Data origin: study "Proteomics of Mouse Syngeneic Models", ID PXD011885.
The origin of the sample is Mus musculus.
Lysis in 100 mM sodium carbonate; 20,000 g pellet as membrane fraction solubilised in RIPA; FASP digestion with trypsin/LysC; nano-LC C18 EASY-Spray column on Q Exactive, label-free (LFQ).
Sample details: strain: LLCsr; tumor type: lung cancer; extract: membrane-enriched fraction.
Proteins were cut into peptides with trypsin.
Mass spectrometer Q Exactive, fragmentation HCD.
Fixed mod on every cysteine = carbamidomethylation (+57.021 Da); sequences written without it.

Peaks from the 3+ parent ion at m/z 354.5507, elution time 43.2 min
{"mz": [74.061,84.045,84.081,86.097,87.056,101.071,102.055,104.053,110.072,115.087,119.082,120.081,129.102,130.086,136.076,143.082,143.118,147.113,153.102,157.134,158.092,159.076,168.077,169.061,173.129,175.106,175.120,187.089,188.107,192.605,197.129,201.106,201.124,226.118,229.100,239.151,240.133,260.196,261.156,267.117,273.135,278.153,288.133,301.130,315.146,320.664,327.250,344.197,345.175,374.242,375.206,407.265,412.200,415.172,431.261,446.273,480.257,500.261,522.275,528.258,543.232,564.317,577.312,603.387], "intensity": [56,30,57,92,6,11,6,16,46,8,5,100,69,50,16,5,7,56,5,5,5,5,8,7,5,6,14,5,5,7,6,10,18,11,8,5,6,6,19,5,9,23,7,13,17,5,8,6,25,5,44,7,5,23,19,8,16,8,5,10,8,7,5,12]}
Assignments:
  147.11 y1
  74.06 y1^2
  260.20 y2
  407.27 y3
  603.39 y5
  129.10 y1-H2O
  130.09 y1-NH3
  175.11 a2
  344.20 int(PVF)
  84.05 Q-NH3 immonium
  84.08 K-NH3 immonium
  86.10 L/I immonium
  101.07 Q immonium
  120.08 F immonium
Top hit: TTQKPVFLK
Est. probability: 70%
Not ruled out: SLNLNIFLK [5%]
More than one peptide fits the precursor and some of the fragments.
Neutral mass: 1060.630 Da